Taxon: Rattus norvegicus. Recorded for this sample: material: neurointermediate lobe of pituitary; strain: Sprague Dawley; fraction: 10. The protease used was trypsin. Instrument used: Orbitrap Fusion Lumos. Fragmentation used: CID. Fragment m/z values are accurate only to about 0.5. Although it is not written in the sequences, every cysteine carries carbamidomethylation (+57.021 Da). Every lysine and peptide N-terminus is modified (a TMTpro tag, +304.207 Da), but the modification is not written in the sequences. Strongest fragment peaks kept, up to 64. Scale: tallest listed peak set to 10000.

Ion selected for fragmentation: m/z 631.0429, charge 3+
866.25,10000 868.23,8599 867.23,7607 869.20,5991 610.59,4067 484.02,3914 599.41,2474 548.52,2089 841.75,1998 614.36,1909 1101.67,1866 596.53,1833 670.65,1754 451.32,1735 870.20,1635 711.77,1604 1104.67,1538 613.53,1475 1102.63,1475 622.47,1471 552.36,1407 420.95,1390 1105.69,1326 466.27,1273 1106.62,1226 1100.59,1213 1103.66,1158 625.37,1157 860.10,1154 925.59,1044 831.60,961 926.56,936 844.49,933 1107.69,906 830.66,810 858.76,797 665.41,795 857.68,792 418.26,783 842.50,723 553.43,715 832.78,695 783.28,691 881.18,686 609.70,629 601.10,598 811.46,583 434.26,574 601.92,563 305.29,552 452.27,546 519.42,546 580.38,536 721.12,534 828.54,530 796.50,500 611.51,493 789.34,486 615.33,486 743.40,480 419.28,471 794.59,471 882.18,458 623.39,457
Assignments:
ion	m/z
y1 +K	451.32
y2 +T	552.36
y3 +L	665.41
y4 +M	796.50
y5 +E	925.59
b3++ +NKD	484.02
b4++ +E	548.52
b6++ +ML	670.65
b7++ +T	721.12
y1-NH3	434.26
prec-H2O+++	625.37
y1 13C	452.27
Candidates:
1) NKDEMLTK (0.99)
Theoretical neutral mass: 1890.1066 Da
Precursor mass error: +0.1 ppm
Matched intensity: 16%
Source protein: Reticulocalbin-1 (Rcn1, D3ZUB0)
Location: 289-296